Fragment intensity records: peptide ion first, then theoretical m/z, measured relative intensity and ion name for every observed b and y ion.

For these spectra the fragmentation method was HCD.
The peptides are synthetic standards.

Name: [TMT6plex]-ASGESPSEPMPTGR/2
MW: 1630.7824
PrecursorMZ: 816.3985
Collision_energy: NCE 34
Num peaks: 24
175.119 120 y1
232.140 40 y2
301.207 320 b1
333.188 20 y3
388.239 160 b2
430.241 220 y4
445.261 90 b3
561.281 20 y5
574.303 410 b4
658.334 999 y6
661.335 410 b5
758.388 10 b6
787.377 40 y7
845.420 120 b7
874.409 40 y8
971.461 260 y9
974.463 659 b8
1058.494 280 y10
1071.516 50 b9
1187.536 40 y11
1202.556 230 b10
1244.558 110 y12
1331.590 210 y13
1457.678 50 b13

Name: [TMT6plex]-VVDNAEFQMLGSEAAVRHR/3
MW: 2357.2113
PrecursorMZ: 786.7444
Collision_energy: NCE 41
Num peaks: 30
175.119 999 y1
234.643 10 y3^2
312.178 150 y2
329.239 310 b1
355.214 60 y6^2
428.307 170 b2
468.279 20 y3
491.762 20 y9^2
543.334 330 b3
548.305 10 y10^2
613.825 20 y11^2
638.385 20 y5
657.377 360 b4
677.854 30 y12^2
709.422 40 y6
728.414 280 b5
751.388 40 y13^2
851.428 10 y15^2
857.457 490 b6
908.450 70 y16^2
925.496 10 y8
982.518 60 y9
1004.525 100 b7
1015.497 30 y18^2
1024.028 20 b17^2
1092.557 10 b18^2
1095.602 30 y10
1132.584 60 b8
1226.642 20 y11
1263.624 10 b9

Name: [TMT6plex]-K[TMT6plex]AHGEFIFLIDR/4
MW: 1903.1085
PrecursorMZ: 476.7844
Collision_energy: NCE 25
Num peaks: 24
175.119 100 y1
202.119 10 y3^2
258.661 40 y4^2
265.846 10 b3^3
284.853 20 b4^3
290.146 70 y2
327.868 210 b5^3
332.195 80 y5^2
376.890 370 b6^3
388.737 10 y6^2
398.266 60 b3^2
403.230 400 y3
414.585 80 b7^3
426.776 30 b4^2
463.608 20 b8^3
491.298 430 b5^2
516.314 400 y4
564.832 999 b6^2
621.374 559 b7^2
663.382 569 y5
694.908 210 b8^2
751.450 20 b9^2
776.466 50 y6
923.535 20 y7

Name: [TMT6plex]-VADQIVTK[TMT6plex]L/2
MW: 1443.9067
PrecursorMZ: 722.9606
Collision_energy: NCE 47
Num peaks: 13
329.239 619 b1
400.276 240 b2
489.360 160 y2
515.303 999 b3
590.407 180 y3
643.361 549 b4
689.476 110 y4
756.445 180 b5
802.560 30 y5
855.514 60 b6
930.619 20 y6
956.561 10 b7
1116.683 10 y8

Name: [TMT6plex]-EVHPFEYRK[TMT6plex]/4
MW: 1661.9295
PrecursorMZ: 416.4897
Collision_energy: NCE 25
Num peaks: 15
298.174 180 b3^2
348.224 270 y3^2
356.873 639 y6^3
359.213 120 b1
376.276 100 y1
402.559 30 y7^3
412.745 90 y4^2
420.234 20 b5^2
435.582 40 y8^3
458.281 390 b2
484.756 100 b6^2
486.279 270 y5^2
534.806 999 y6^2
595.340 320 b3
603.335 10 y7^2

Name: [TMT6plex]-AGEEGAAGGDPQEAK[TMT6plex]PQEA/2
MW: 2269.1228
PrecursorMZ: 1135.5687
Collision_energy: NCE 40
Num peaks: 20
301.207 350 b1
347.156 20 y3
358.229 230 b2
444.209 180 y4
487.271 509 b3
616.314 390 b4
673.335 400 b5
744.373 420 b6
801.467 200 y5
815.410 250 b7
913.968 70 b15^2
929.453 100 b9
1001.547 40 y7
1044.479 999 b10
1129.605 10 y8
1141.532 20 b11
1226.658 110 y9
1269.591 50 b12
1398.633 60 b13
1469.671 30 b14

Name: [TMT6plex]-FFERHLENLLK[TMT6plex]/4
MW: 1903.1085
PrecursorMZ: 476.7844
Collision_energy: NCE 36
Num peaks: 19
245.184 20 y2^2
316.175 20 b5^3
376.276 929 y1
377.239 20 b1
396.884 80 b7^3
405.229 90 b4^2
434.898 110 b8^3
472.593 10 b9^3
473.758 240 b5^2
489.360 460 y2
524.307 20 b2
530.300 120 b6^2
594.822 290 b7^2
602.444 30 y3
651.843 999 b8^2
653.350 60 b3
708.385 70 b9^2
716.487 20 y4
809.451 40 b4

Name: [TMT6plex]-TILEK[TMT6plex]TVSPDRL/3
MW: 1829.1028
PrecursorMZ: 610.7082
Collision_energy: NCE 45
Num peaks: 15
132.102 60 y1
288.203 999 y2
331.218 30 b1
444.302 440 b2
500.283 130 y4
522.347 270 b5^2
557.386 230 b3
572.871 360 b6^2
587.315 120 y5
622.405 210 b7^2
637.369 100 y9^2
665.921 140 b8^2
686.429 250 b4
771.961 130 b10^2
787.431 110 y7

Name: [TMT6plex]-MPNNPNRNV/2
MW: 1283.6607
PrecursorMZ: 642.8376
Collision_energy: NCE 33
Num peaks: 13
232.129 30 y2
361.211 849 b1
388.230 30 y3
462.736 80 y8^2
527.277 250 b7^2
572.306 60 b3
584.298 160 b8^2
599.326 120 y5
686.349 310 b4
713.369 60 y6
827.412 30 y7
897.445 40 b6
924.465 999 y8

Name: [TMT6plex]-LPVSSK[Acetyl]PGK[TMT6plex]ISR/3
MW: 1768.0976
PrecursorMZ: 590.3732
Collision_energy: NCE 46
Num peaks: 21
175.119 350 y1
262.151 90 y2
343.254 999 b1
375.235 60 y3
440.307 80 b2
443.787 160 y6^2
528.840 30 y7^2
539.375 80 b3
572.356 30 y8^2
615.872 80 y9^2
626.407 90 b4
665.406 50 y10^2
713.440 70 b5
713.933 160 y11^2
789.514 30 y5
883.545 30 b6
886.567 260 y6
1056.673 40 y7
1143.705 50 y8
1230.737 100 y9
1329.805 30 y10